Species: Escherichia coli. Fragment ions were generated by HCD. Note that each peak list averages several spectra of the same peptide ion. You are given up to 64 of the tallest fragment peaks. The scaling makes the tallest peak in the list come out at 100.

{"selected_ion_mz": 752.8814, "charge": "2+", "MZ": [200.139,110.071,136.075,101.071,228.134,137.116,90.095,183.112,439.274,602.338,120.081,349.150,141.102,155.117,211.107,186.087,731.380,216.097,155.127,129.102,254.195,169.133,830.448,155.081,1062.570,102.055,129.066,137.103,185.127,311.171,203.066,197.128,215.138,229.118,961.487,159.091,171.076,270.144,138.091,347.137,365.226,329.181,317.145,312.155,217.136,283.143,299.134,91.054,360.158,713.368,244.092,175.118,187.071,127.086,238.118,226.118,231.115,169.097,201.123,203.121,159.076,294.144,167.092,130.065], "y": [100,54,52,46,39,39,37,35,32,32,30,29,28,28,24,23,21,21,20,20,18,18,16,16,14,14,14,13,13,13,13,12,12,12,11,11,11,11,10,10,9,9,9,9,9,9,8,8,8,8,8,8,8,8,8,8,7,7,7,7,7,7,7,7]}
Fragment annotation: 155.127 y1; 254.195 y2; 439.274 y4; 602.338 y5; 731.380 y6; 830.448 y7; 961.487 y8; 228.134 b2; 329.181 b3; 137.116 y1-H2O; 365.226 y3-NH3; 713.368 y6-H2O; 211.107 b2-NH3; 311.171 b3-H2O; 312.155 b3-NH3; 200.139 a2; 299.134 internal TSQ-H2O; 317.145 internal TSQ; 347.137 internal SQM; 349.150 internal YGQ; 360.158 internal MVE; 101.071 immonium Q; 102.055 immonium E; 136.075 immonium Y
Peptide call: NLTSQMVEYGQVK(+8)
Reliability: 0.99
Competing matches: -
Formula: C58[13C]6H105N15[15N]2O22S | Theoretical neutral mass: 1503.7483 Da | Intensity explained: 50% | Residues the ladder does not order: N1-L2, S4-Q5, G10-Q11